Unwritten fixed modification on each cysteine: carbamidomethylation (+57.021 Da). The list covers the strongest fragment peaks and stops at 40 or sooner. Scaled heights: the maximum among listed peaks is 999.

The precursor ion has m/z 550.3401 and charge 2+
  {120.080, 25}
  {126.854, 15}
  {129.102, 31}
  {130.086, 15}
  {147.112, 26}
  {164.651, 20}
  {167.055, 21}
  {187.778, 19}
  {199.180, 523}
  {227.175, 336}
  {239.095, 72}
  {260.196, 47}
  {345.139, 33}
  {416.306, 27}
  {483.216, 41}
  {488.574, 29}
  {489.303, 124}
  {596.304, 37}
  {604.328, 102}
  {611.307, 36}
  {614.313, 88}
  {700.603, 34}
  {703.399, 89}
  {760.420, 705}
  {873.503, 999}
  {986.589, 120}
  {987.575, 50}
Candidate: ILLGVDTQLK (99%)
Mods: none
Molecular formula: C50H90N12O15
Precursor mass error: +0.7 ppm
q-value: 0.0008
Specificity: one end was not made by the enzyme
Residues the ladder does not order: T7-Q8
Peaks accounted for:
  {120.080, 25} (unknown)
  {126.854, 15} (unknown)
  {129.102, 31} (y1-H2O)
  {130.086, 15} (y1-NH3)
  {147.112, 26} (y1)
  {164.651, 20} (unknown)
  {167.055, 21} (unknown)
  {187.778, 19} (unknown)
  {199.180, 523} (a2)
  {227.175, 336} (b2)
  {239.095, 72} (unknown)
  {260.196, 47} (y2)
  {345.139, 33} (internal DTQ)
  {416.306, 27} (unknown)
  {483.216, 41} (unknown)
  {488.574, 29} (unknown)
  {489.303, 124} (y4)
  {596.304, 37} (unknown)
  {604.328, 102} (y5)
  {611.307, 36} (unknown)
  {614.313, 88} (unknown)
  {700.603, 34} (unknown)
  {703.399, 89} (y6)
  {760.420, 705} (y7)
  {873.503, 999} (y8)
  {986.589, 120} (y9)
  {987.575, 50} (unknown)

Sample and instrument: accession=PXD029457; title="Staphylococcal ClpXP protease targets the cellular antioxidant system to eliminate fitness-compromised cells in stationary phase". Sample origin: Staphylococcus aureus. The study asks how Staphylococcus aureus maintains population fitness in stationary phase after growth with excess glucose, proposing that acetate-induced protein damage triggers ClpXP-dependent cell death by degrading antioxidant capacity. Proteomes of a clpP mutant and wild type were compared in stationary phase, with three biological replicates per group. The enzyme used for digestion was trypsin. The measurements were made on Orbitrap Fusion Lumos.